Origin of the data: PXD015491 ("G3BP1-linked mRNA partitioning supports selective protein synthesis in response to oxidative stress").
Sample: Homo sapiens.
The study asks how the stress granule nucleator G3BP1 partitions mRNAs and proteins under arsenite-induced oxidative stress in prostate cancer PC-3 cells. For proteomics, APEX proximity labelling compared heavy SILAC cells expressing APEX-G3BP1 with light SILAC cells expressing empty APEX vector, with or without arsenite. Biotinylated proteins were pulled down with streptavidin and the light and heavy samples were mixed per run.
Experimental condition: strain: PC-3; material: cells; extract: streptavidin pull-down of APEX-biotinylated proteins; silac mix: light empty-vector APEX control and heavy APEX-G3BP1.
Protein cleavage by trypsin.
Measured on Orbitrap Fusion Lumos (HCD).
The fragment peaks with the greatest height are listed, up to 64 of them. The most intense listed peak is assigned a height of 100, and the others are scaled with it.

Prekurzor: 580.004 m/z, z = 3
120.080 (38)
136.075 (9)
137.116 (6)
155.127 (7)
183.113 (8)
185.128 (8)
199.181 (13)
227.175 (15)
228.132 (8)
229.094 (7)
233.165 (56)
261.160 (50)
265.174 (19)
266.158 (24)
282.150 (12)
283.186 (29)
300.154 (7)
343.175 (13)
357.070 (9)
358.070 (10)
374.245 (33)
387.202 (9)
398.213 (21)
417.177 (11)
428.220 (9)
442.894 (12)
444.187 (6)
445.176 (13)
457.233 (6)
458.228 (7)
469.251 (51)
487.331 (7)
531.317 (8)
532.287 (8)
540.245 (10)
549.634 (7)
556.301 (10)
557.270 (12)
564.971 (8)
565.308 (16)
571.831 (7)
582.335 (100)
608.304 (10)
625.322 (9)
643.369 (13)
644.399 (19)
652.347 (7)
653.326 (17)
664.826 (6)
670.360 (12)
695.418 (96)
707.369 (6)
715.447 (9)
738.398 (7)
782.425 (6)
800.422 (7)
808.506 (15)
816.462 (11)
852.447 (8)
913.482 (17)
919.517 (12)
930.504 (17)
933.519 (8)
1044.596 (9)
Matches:
1) IFLLTNNNLLLADQK[Label:13C(6)15N(2)] 0.99
Modifications: a heavy SILAC label on K15 | Molecular formula: C73[13C]6H132N18[15N]2O23 | Calculated mass: 1736.9916 Da | Matched intensity: 65% | Backbone bonds with an ion: 11 of 14 | From protein: Unconventional myosin-Ib (MYO1B, O43795) | Organism: Homo sapiens | Stretches of unproven order: I1-F2, T5-N7
Ion assignments:
y1	155.127
y2	283.186
y3	398.213
y4	469.251
y5	582.335
y6	695.418
y7	808.506
b2	261.160
b3	374.245
b4	487.331
b7	816.462
b8	930.504
y1-H2O	137.116
y2-H2O	265.174
y2-NH3	266.158
y5-NH3	565.308
b8-NH3	913.482
a2	233.165
int(LA)	185.128
int(LL-CO)	199.181
int(LL)	227.175
int(NL)	228.132
int(NN)	229.094
int(LAD)	300.154
int(TNNN)	444.187
immonium F	120.080